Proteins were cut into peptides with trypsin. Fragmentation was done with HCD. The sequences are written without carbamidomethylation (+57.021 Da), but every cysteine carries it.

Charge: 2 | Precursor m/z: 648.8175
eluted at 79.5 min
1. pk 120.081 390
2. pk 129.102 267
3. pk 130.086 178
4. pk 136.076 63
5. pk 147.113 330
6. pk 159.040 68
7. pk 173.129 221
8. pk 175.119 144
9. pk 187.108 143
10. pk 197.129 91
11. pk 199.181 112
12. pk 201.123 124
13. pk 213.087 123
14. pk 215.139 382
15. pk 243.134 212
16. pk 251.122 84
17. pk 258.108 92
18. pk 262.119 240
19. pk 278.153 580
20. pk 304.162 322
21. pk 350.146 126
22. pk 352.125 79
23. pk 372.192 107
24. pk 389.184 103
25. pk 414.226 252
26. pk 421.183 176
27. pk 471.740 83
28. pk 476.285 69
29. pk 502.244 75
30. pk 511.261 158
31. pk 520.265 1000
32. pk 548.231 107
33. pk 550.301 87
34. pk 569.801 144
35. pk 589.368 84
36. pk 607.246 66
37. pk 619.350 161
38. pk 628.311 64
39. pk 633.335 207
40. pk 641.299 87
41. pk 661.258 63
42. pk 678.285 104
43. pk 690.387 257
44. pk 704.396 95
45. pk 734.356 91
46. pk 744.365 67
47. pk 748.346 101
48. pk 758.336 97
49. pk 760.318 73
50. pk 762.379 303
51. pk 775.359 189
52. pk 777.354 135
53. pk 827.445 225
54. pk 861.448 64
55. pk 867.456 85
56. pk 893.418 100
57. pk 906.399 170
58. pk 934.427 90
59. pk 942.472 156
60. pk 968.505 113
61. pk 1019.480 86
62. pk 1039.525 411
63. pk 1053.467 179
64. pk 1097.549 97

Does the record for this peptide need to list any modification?
Yes, the peptide has carbamylation on the N-terminus.

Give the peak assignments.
[(147.113, "y1"), (278.153, "y2"), (619.350, "y5"), (690.387, "y6"), (827.445, "y7"), (414.226, "y7^2+"), (942.472, "y8"), (471.740, "y8^2+"), (1039.525, "y9"), (520.265, "y9^2+"), (569.801, "y10^2+"), (159.040, "b1"), (258.108, "b2"), (607.246, "b5"), (678.285, "b6"), (777.354, "b7"), (389.184, "b7^2+"), (1019.480, "b9"), (129.102, "y1-H2O"), (130.086, "y1-NH3"), (511.261, "y9-H2O^2+"), (197.129, "internal VP"), (213.087, "internal PD"), (215.139, "internal LE-CO"), (243.134, "internal LE"), (350.146, "internal PDH"), (421.183, "internal PDHA"), (633.335, "internal PDHAVL")]

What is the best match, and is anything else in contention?
(carb)-DVPDHAVLEMK
Confidence: near certain

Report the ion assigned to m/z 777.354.
The signal at m/z 777.354 is annotated b7: the first 7 residues (DVPDHAV), charge 1+.